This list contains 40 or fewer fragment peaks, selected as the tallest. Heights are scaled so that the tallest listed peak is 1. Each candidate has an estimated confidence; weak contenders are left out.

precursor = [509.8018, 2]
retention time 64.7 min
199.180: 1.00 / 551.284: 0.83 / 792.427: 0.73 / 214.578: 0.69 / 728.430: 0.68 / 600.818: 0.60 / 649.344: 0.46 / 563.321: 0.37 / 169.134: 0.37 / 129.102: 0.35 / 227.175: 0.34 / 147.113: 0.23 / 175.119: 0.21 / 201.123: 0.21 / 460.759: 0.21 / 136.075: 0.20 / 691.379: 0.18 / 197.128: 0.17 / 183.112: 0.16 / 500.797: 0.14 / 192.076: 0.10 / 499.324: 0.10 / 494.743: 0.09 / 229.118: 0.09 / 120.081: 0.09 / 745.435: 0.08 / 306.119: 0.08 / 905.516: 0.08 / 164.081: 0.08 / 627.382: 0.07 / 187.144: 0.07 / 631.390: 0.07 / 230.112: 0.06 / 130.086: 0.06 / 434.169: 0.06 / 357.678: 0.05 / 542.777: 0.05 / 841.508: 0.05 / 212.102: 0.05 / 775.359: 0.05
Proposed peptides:
1. LLTQGM[Oxidation]VLK (prob. 99%)
Modifications: oxidation on M6; Chemical formula: C45H83N11O13S; Precursor error: -0.2 ppm; Intensity explained: 46%; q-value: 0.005; Source protein: Leucine--tRNA ligase (leuS, B9L687); Precursor neutral mass: 1017.589 Da
Identified fragments:
- 129.10: y1-H2O+
- 130.09: y1-NH3+
- 147.11: y1+
- 199.18: a2+
- 227.18: b2+
- 434.17: int. TQGM[Oxidation]
- 499.32: y5-CH4SO+
- 500.80: precursor-H2O++
- 563.32: y5+
- 627.38: y6-CH4SO+
- 691.38: y6+
- 728.43: y7-CH4SO+
- 792.43: y7+
- 841.51: y8-CH4SO+
- 905.52: y8+

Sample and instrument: Taxon: Nautilia sp. PV-1. The sample: strain: PV-1; material: cells; genome: NZ_CP026530. Proteolytic enzyme: trypsin. What were the spectra measured on? Q Exactive HF.